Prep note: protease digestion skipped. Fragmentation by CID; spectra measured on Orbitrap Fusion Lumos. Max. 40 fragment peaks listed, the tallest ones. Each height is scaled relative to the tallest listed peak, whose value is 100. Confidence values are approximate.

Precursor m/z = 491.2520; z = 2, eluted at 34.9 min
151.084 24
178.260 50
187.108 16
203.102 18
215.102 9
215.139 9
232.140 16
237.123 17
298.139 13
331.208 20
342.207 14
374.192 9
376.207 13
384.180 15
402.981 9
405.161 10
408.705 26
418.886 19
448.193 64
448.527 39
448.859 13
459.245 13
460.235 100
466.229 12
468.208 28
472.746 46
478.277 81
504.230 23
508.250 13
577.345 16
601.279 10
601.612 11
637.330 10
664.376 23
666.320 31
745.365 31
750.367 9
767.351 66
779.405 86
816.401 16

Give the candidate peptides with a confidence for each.
TTDSVFVGR
Match confidence: almost certain

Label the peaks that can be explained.
232.140 y2 | 331.208 y3 | 478.277 y4 | 577.345 y5 | 664.376 y6 | 779.405 y7 | 203.102 b2 | 405.161 b4 | 504.230 b5 | 750.367 b7

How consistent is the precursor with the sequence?
Error -3.3 ppm vs. calculated m/z 491.2536.

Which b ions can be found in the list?
b2, b4, b5 and b7.